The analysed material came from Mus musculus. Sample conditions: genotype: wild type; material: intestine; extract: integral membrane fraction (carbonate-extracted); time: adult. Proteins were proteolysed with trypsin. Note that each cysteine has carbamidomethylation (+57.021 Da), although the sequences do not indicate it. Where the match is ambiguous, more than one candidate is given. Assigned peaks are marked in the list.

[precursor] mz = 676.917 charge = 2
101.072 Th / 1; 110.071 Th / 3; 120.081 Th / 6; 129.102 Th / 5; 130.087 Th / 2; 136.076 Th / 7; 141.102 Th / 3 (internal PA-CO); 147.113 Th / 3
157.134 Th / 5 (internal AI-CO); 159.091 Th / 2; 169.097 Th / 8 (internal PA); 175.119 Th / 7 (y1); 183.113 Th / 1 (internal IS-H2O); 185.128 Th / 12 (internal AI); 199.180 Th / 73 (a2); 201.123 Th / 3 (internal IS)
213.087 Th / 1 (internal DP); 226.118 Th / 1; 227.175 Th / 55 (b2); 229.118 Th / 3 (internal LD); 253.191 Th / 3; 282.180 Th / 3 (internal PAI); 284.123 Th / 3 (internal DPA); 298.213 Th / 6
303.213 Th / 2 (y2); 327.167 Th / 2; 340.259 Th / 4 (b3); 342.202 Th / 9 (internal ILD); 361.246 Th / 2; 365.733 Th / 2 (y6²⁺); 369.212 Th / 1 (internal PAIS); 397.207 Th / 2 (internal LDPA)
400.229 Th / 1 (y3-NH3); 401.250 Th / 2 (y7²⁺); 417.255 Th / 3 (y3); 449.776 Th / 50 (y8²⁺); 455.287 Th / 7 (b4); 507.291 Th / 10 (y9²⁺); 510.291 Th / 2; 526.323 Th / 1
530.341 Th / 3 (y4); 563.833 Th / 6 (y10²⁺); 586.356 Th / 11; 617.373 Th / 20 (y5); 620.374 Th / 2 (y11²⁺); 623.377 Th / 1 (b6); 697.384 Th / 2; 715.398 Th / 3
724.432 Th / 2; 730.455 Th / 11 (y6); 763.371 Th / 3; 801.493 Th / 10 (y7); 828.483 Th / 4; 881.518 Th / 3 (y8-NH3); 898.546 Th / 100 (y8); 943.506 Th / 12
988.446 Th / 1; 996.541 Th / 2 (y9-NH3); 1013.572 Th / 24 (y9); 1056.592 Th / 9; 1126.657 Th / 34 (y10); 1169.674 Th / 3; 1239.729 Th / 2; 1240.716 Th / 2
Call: IILDPAISINKR (prob. 0.99)
Modifications: none
Formula: C61H109N17O17
Monoisotopic mass: 1351.8187 Da
Share of listed intensity explained: 83%
Bond coverage: 11 of 11
Species: Mus musculus
Cleavage: one end was not made by the enzyme
Residues the ladder does not order: none